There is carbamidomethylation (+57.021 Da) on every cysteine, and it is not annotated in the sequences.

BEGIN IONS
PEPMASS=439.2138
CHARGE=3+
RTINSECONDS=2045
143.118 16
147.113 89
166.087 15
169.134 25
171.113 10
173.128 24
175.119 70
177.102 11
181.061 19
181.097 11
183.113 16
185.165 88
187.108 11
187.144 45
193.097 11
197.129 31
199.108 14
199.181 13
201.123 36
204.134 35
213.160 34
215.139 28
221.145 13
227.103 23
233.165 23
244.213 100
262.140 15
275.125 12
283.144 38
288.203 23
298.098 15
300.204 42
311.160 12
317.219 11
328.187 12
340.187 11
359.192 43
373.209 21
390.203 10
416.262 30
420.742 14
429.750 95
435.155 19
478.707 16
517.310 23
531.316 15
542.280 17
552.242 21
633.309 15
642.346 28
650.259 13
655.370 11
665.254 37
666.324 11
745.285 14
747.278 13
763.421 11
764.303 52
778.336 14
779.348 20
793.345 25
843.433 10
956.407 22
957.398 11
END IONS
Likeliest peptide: VLFYCHHPDK
Assignment confidence: 0.99
PTMs: only the fixed ones
Formula: C61H86N16O15S
Theoretical neutral mass: 1314.6179 Da
Explained intensity: 24%
Backbone bonds with an ion: 7 of 9
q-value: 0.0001
Precursor neutral mass: 1314.620 Da
Residues the ladder does not order: V1-L2
Ions assigned:
- y1, 147.113
- a2, 185.165
- b2, 213.160
- y2, 262.140
- y3, 359.192
- internal-CHH, 435.155
- y7^2+, 478.707
- y8^2+, 552.242
- y5, 633.309
- y6, 793.345
- y7, 956.407

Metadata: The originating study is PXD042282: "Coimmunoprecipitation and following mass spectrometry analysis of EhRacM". In terms of species, the sample is from Entamoeba histolytica HM-1:IMSS. The sample: strain: HM-1:IMSS; material: trophozoites; genotype: empty vector (pEhEx-HA mock); treatment: DSP crosslinking; medium: BIS medium; extract: anti-HA co-immunoprecipitation eluate. Digestion of the proteins employed trypsin. Tandem mass spectra were obtained on Orbitrap Fusion Lumos.